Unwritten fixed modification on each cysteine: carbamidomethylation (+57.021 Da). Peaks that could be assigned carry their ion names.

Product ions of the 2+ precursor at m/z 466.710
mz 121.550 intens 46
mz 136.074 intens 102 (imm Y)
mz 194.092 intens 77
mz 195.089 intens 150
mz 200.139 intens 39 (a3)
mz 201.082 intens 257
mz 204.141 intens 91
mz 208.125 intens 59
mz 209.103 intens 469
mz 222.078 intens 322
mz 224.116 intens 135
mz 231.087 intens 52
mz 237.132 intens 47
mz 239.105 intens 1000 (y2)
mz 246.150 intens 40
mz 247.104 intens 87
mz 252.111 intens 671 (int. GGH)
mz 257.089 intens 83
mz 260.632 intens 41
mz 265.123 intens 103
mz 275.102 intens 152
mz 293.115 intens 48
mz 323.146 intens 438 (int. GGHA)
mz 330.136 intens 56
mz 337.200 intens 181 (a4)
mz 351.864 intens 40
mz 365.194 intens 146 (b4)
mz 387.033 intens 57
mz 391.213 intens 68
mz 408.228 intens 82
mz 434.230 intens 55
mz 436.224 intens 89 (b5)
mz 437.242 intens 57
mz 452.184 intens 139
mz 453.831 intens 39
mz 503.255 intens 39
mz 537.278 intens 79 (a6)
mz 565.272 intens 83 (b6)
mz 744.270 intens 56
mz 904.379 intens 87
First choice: IGGHAEEYG - 98%
Formula: C40H57N11O15; Monoisotopic mass: 931.4036 Da; Matched intensity: 48%; Backbone bonds with an ion: 4 of 8; Observed mass: 931.405 Da; Residues the ladder does not order: I1-H4, Y8-G9

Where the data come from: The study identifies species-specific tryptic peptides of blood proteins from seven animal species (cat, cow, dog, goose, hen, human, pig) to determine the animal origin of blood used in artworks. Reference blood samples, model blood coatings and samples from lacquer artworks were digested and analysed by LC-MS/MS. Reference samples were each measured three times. Sample conditions: extract: tryptic peptide digest. The peptides result from digestion with trypsin. The measurements were made on timsTOF HT.